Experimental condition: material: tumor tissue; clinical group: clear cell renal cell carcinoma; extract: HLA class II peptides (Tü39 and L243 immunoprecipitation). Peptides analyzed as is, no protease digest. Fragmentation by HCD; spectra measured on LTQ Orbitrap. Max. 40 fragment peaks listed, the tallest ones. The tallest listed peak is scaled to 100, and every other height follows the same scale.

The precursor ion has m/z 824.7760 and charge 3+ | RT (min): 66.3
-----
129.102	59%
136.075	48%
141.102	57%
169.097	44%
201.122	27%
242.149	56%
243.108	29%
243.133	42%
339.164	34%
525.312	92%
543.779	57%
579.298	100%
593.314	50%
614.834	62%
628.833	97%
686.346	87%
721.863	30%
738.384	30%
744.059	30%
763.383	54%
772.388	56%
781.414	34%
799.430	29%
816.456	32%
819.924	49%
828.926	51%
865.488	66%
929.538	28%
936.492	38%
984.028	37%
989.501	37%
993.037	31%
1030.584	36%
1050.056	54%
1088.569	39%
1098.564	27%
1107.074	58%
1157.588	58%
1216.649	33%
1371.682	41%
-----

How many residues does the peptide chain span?
It has 22 residues.

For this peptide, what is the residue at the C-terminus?
Residue: leucine or isoleucine (L/I).

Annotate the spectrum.
816.456 [y7], 929.538 [y8], 1030.584 [y9], 1216.649 [y11], 169.097 [b2], 525.312 [b5], 865.488 [b8], 1157.588 [b10], 579.298 [b10^2], 628.833 [b11^2], 1371.682 [b12], 686.346 [b12^2], 721.863 [b13^2], 772.388 [b14^2], 828.926 [b15^2], 936.492 [b17^2], 993.037 [b18^2], 1050.056 [b19^2], 1107.074 [b20^2], 242.149 [y2-H2O], 243.133 [y2-NH3], 799.430 [y7-NH3], 763.383 [b14-H2O^2], 819.924 [b15-H2O^2], 984.028 [b18-H2O^2], 1098.564 [b20-NH3^2], 141.102 [a2], 201.122 [int(SL)], 243.108 [int(NQ)], 136.075 [immonium Y]

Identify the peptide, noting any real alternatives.
APSLRPKDYEVDATLKSLNNQI (99%)

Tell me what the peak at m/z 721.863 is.
At m/z 721.863 the ion is b13^2, which denotes the first 13 residues (APSLRPKDYEVDA), charge 2+.

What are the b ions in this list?
b2, b5, b8, b10, b11, b12, b13, b14, b15, b17, b18, b19 and b20.

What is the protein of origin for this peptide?
Collagen alpha-2(I) chain (COL1A2, P08123), residues 1125 to 1146.